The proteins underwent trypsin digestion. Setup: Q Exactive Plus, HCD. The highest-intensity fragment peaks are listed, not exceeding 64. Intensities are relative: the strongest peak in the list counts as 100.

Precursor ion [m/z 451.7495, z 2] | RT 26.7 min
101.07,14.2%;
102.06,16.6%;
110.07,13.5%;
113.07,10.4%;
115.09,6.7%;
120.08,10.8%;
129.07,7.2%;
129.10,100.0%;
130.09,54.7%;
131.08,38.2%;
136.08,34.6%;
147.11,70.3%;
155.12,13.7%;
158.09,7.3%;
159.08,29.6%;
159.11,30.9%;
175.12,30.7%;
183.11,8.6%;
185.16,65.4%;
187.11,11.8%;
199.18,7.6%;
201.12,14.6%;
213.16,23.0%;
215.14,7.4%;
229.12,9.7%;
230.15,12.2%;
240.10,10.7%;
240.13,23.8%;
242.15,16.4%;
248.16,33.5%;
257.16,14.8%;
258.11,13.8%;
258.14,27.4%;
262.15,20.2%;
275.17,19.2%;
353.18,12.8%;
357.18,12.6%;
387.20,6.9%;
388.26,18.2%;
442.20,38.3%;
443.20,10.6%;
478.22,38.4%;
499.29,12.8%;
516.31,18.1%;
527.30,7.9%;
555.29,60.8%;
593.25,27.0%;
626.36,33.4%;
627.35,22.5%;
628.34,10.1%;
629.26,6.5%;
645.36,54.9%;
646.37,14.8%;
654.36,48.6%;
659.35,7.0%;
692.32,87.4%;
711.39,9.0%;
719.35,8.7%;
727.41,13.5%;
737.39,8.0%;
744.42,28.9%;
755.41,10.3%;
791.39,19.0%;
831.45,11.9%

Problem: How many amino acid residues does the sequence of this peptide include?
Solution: Residues: 8.

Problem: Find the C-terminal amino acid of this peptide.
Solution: K, lysine.

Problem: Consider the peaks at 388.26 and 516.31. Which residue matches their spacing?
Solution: Gap: 128.05 | Match: glutamine (Q) | Residue mass: 128.06

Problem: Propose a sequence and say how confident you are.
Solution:
- ASVEQLQK	99%

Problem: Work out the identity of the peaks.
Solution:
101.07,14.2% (immonium Q);
102.06,16.6% (immonium E);
110.07,13.5% (?);
113.07,10.4% (?);
115.09,6.7% (?);
120.08,10.8% (?);
129.07,7.2% (?);
129.10,100.0% (y1-H2O);
130.09,54.7% (y1-NH3);
131.08,38.2% (a2);
136.08,34.6% (?);
147.11,70.3% (y1);
155.12,13.7% (?);
158.09,7.3% (?);
159.08,29.6% (b2);
159.11,30.9% (?);
175.12,30.7% (?);
183.11,8.6% (?);
185.16,65.4% (?);
187.11,11.8% (?);
199.18,7.6% (?);
201.12,14.6% (?);
213.16,23.0% (?);
215.14,7.4% (?);
229.12,9.7% (?);
230.15,12.2% (a3);
240.10,10.7% (?);
240.13,23.8% (b3-H2O);
242.15,16.4% (?);
248.16,33.5% (?);
257.16,14.8% (y2-H2O);
258.11,13.8% (?);
258.14,27.4% (b3);
262.15,20.2% (?);
275.17,19.2% (y2);
353.18,12.8% (?);
357.18,12.6% (internal VEQ);
387.20,6.9% (?);
388.26,18.2% (y3);
442.20,38.3% (?);
443.20,10.6% (?);
478.22,38.4% (?);
499.29,12.8% (y4-NH3);
516.31,18.1% (y4);
527.30,7.9% (?);
555.29,60.8% (?);
593.25,27.0% (?);
626.36,33.4% (?);
627.35,22.5% (?);
628.34,10.1% (?);
629.26,6.5% (?);
645.36,54.9% (y5);
646.37,14.8% (?);
654.36,48.6% (?);
659.35,7.0% (?);
692.32,87.4% (?);
711.39,9.0% (?);
719.35,8.7% (?);
727.41,13.5% (?);
737.39,8.0% (?);
744.42,28.9% (y6);
755.41,10.3% (?);
791.39,19.0% (?);
831.45,11.9% (y7)

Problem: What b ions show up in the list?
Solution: b2 and b3.